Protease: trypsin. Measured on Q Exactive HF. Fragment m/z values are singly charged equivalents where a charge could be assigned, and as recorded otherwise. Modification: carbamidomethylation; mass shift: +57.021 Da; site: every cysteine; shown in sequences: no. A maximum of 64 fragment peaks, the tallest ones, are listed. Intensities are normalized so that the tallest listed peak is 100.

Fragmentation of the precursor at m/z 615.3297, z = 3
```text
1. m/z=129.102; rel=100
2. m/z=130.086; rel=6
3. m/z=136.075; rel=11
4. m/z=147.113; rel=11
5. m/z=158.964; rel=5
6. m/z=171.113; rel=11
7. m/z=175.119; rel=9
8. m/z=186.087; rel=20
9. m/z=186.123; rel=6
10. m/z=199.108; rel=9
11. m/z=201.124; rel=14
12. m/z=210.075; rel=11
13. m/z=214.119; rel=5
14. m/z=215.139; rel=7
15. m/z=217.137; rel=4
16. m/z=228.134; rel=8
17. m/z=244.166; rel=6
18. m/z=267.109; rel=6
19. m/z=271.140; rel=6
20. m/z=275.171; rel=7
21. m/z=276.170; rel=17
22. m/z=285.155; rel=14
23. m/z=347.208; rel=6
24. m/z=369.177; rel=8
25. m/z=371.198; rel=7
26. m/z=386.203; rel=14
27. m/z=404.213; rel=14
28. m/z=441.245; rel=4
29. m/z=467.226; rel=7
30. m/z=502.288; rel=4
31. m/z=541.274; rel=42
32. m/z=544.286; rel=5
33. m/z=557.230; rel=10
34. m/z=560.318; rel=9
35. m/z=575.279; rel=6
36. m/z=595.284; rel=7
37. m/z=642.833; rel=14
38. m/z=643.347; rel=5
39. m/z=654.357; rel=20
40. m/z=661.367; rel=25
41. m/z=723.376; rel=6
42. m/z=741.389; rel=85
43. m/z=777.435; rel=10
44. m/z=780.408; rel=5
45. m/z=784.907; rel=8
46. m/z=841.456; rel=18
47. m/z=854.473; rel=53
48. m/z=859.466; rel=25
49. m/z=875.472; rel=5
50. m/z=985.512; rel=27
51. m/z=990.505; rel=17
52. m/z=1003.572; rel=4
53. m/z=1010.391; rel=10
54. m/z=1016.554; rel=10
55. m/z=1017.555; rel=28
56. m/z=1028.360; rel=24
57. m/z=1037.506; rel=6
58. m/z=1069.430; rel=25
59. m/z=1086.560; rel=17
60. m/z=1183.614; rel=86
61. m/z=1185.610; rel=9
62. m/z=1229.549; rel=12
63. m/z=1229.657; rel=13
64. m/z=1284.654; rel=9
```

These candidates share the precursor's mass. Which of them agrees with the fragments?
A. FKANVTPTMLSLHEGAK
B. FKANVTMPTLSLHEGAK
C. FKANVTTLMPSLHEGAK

Candidate A.

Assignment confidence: very high
Fragment assignments: 129.102 = y1-H2O, 130.086 = y1-NH3, 147.113 = y1, 171.113 = TP-CO internal, 186.087 = AN internal, 186.123 = NV-CO internal, 199.108 = TP internal, 201.124 = y2-NH3, 214.119 = NV internal, 267.109 = HE internal, 271.140 = y5++, 275.171 = y3, 276.170 = b2, 285.155 = ANV internal, 347.208 = b3, 371.198 = y7++, 386.203 = y4-H2O, 404.213 = y4, 467.226 = SLHE internal, 541.274 = y5, 560.318 = b5, 642.833 = y12++, 643.347 = PTMLSL internal, 654.357 = y6, 661.367 = b6, 723.376 = y7-H2O, 741.389 = y7, 784.907 = y15++, 841.456 = b8-H2O, 854.473 = y8, 859.466 = b8, 985.512 = y9, 990.505 = b9, 1086.560 = y10, 1183.614 = y11, 1284.654 = y12